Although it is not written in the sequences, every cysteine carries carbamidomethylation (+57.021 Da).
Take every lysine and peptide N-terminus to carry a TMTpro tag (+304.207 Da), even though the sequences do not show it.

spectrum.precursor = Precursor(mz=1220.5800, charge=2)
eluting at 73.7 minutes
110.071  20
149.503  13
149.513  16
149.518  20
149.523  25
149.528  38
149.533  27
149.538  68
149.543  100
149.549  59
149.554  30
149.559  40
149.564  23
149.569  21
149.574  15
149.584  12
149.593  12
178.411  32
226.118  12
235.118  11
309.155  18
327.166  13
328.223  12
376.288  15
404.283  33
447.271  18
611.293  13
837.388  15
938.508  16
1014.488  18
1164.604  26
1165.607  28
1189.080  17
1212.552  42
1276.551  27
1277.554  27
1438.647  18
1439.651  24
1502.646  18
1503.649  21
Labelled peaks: y3 328.223, y8 938.508, y10 1164.604, b1 404.283, b6 1014.488, b8 1276.551, b10 1502.646, y4-H2O 447.271, b8-CH4SO 1212.552, b10-CH4SO 1438.647, a1 376.288, immonium H 110.071, y10 M+1 1165.607, b8 M+1 1277.554, b10-CH4SO M+1 1439.651, b10 M+1 1503.649
Interpretation: VSFCTDM[Oxidation]DPEPQTFHPVL (favoured, 75%)
Neutral mass: 2439.145 Da

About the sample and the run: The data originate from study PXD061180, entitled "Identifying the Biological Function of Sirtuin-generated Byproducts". Sample from Homo sapiens. Recorded for this sample: strain: HCT116; material: cell lysate; extract: soluble fraction after 48-58 °C heat gradient; multiplexed treatments: water control, O-acetyl-ADP-ribose, ADP-ribose, nicotinamide, NAD, AMP (1 mM each). The proteins underwent trypsin digestion. The instrument in this experiment was Orbitrap Fusion Lumos; ions were fragmented by HCD.